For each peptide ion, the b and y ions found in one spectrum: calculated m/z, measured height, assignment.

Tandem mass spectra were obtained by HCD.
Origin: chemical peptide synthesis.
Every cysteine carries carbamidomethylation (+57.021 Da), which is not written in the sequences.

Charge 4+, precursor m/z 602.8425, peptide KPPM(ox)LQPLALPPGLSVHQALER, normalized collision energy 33
175.119: 6 (y1)
226.155: 1 (b2)
235.625: 1 (b4++)
304.162: 2 (y2)
356.197: 4 (b6++)
377.204: 1 (y6++)
402.891: 3 (y11+++)
404.723: 6 (b7++)
417.246: 2 (y3)
426.738: 1 (y7++)
435.242: 15 (y12+++)
461.265: 2 (b8++)
470.243: 3 (b4)
470.254: 3 (y8++)
488.283: 5 (y4)
496.784: 3 (b9++)
526.796: 2 (y9++)
553.326: 1 (b10++)
555.307: 6 (y10++)
583.327: 1 (b5)
603.833: 39 (y11++)
616.341: 5 (y5)
652.359: 100 (y12++)
708.902: 2 (y13++)
711.386: 11 (b6)
753.400: 10 (y6)
852.469: 3 (y7)
921.523: 2 (b8)
939.501: 7 (y8)
992.560: 14 (b9)
1052.585: 1 (y9)
1105.644: 6 (b10)
1109.606: 5 (y10)
1206.659: 12 (y11)
1303.712: 5 (y12)

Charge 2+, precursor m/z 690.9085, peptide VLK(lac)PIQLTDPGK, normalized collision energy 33
147.113: 23 (y1)
204.134: 12 (y2)
213.160: 21 (b2)
301.187: 100 (y3)
413.276: 56 (b3)
416.214: 7 (y4)
517.262: 7 (y5)
630.346: 11 (y6)
758.404: 9 (y7)
871.488: 7 (y8)
968.541: 54 (y9)

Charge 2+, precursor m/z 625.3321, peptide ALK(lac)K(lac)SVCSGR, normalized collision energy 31
175.119: 21 (y1)
185.128: 32 (b2)
232.140: 15 (y2)
319.172: 32 (y3)
385.245: 100 (b3)
585.361: 8 (b4)
589.814: 24 (y9++)
665.304: 1 (y6)
672.393: 4 (b5)

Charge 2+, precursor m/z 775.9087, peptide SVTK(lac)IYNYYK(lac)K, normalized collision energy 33
147.113: 22 (y1)
187.108: 42 (b2)
288.155: 13 (b3)
347.229: 56 (y2)
488.271: 12 (b4)
510.292: 35 (y3)
601.356: 3 (b5)
632.335: 4 (y8++)
673.356: 28 (y4)
787.398: 27 (y5)
950.462: 100 (y6)
1041.525: 3 (b8)
1063.546: 80 (y7)
1263.662: 15 (y8)
1364.710: 20 (y9)

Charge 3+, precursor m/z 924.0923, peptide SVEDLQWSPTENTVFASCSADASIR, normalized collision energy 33
175.119: 13 (y1)
187.108: 16 (b2)
288.203: 4 (y2)
316.150: 6 (b3)
375.235: 10 (y3)
431.177: 18 (b4)
440.203: 2 (y8++)
446.272: 34 (y4)
483.719: 1 (y9++)
544.261: 10 (b5)
561.299: 11 (y5)
592.772: 2 (y11++)
632.336: 12 (y6)
642.306: 3 (y12++)
672.320: 11 (b6)
719.368: 28 (y7)
858.399: 14 (b7)
879.399: 30 (y8)
913.423: 4 (y17++)
945.431: 9 (b8)
956.939: 1 (y18++)
966.431: 61 (y9)
1037.468: 50 (y10)
1184.536: 100 (y11)
1272.574: 2 (b11)
1283.605: 17 (y12)
1384.653: 5 (y13)
1386.617: 1 (b12)
1487.665: 2 (b13)
1498.695: 5 (y14)
1627.738: 1 (y15)
1825.839: 2 (y17)

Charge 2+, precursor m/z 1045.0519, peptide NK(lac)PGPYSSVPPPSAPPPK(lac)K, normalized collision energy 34
147.113: 3 (y1)
315.166: 12 (b2)
412.219: 4 (b3)
444.282: 8 (y3)
541.334: 13 (y4)
638.387: 49 (y5)
893.509: 7 (y8)
990.562: 11 (y9)
1002.489: 5 (b9)
1087.615: 100 (y10)
1186.683: 5 (y11)

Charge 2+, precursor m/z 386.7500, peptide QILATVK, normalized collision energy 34
147.113: 38 (y1)
242.150: 5 (b2)
266.179: 4 (y5++)
347.229: 87 (y3)
418.266: 100 (y4)
531.350: 57 (y5)
626.387: 2 (b6)
644.434: 4 (y6)

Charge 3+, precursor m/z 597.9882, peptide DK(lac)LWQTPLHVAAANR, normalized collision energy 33
175.119: 30 (y1)
289.162: 2 (y2)
316.150: 100 (b2)
360.199: 6 (y3)
369.704: 30 (y7++)
426.246: 7 (y8++)
429.234: 36 (b3)
431.236: 17 (y4)
474.772: 37 (y9++)
502.273: 48 (y5)
525.296: 30 (y10++)
589.325: 8 (y11++)
596.311: 3 (b9++)
601.342: 46 (y6)
615.314: 6 (b4)
682.365: 39 (y12++)
738.401: 38 (y7)
738.907: 25 (y13++)
851.485: 14 (y8)
948.537: 97 (y9)
1049.585: 47 (y10)
1177.644: 23 (y11)

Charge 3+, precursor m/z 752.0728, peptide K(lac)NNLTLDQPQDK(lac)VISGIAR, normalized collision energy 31
175.119: 73 (y1)
215.108: 1 (b3++)
246.156: 33 (y2)
252.150: 1 (y5++)
271.650: 1 (b4++)
315.166: 23 (b2)
322.174: 2 (b5++)
359.240: 10 (y3)
416.262: 33 (y4)
429.209: 30 (b3)
436.230: 9 (b7++)
458.285: 5 (y8++)
503.294: 73 (y5)
542.293: 37 (b4)
548.785: 3 (b9++)
579.828: 2 (y10++)
616.378: 100 (y6)
628.354: 83 (y11++)
643.341: 23 (b5)
670.328: 6 (b11++)
715.446: 71 (y7)
756.425: 13 (b6)
770.386: 11 (b12++)
871.452: 19 (b7)
915.562: 27 (y8)
999.511: 16 (b8)
1027.547: 1 (y18++)
1030.589: 42 (y9)
1096.563: 2 (b9)
1158.648: 17 (y10)
1224.622: 1 (b10)
1255.700: 30 (y11)
1339.649: 3 (b11)
1712.918: 2 (y15)

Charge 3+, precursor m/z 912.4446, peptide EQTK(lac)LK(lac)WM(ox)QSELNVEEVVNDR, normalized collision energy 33
175.119: 67 (y1)
258.108: 19 (b2)
359.156: 12 (b3)
404.189: 38 (y3)
503.257: 26 (y4)
602.326: 22 (y5)
672.356: 22 (b5)
731.368: 65 (y6)
860.411: 100 (y7)
959.479: 29 (y8)
1073.522: 65 (y9)
1186.606: 43 (y10)
1315.649: 21 (y11)
1402.681: 30 (y12)

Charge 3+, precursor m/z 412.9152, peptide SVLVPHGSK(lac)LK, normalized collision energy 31
147.113: 100 (y1)
187.108: 26 (b2)
260.197: 2 (y2)
371.216: 48 (y6++)
419.743: 92 (y7++)
460.313: 2 (y3)
469.277: 7 (y8++)
489.274: 2 (b9++)
525.819: 15 (y9++)
547.345: 2 (y4)
575.353: 1 (y10++)
604.366: 27 (y5)
741.425: 6 (y6)
838.478: 22 (y7)

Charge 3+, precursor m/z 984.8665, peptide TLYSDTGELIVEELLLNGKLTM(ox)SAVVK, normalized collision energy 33
147.113: 32 (y1)
173.128: 23 (y3++)
215.139: 14 (b2)
376.205: 5 (y7++)
378.202: 5 (b3)
751.402: 13 (y7)
864.486: 8 (y8)
980.457: 8 (b9)
1043.613: 21 (y19++)
1093.541: 73 (b10)
1192.610: 100 (b11)
1244.683: 82 (y23++)
1276.729: 5 (y12)
1321.652: 7 (b12)

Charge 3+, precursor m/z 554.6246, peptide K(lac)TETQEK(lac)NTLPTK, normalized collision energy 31
147.113: 51 (y1)
248.160: 13 (y2)
302.171: 19 (b2)
345.213: 100 (y3)
431.214: 20 (b3)
437.256: 4 (y7++)
458.297: 16 (y4)
532.261: 14 (b4)
552.264: 3 (b8++)
559.345: 13 (y5)
602.788: 2 (b9++)
660.320: 9 (b5)
673.388: 19 (y6)
789.362: 14 (b6)
873.504: 11 (y7)
989.479: 1 (b7)
1002.547: 5 (y8)
1204.569: 3 (b9)

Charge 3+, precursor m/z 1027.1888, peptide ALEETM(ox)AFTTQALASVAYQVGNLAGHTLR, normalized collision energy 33
175.119: 36 (y1)
185.128: 63 (b2)
288.203: 12 (y2)
314.171: 17 (b3)
384.230: 4 (y7++)
389.251: 16 (y3)
443.214: 8 (b4)
526.310: 12 (y4)
544.261: 5 (b5)
583.325: 33 (y11++)
583.331: 33 (y5)
654.368: 34 (y6)
691.297: 4 (b6)
762.334: 9 (b7)
767.452: 13 (y7)
881.495: 22 (y8)
909.402: 9 (b8)
938.517: 100 (y9)
1035.558: 6 (y20++)
1037.585: 67 (y10)
1165.644: 58 (y11)
1310.593: 8 (b12)
1328.707: 68 (y12)
1383.698: 7 (y26++)
1399.744: 93 (y13)
1498.812: 26 (y14)
1585.844: 39 (y15)
1656.882: 38 (y16)
1769.966: 13 (y17)
1841.003: 5 (y18)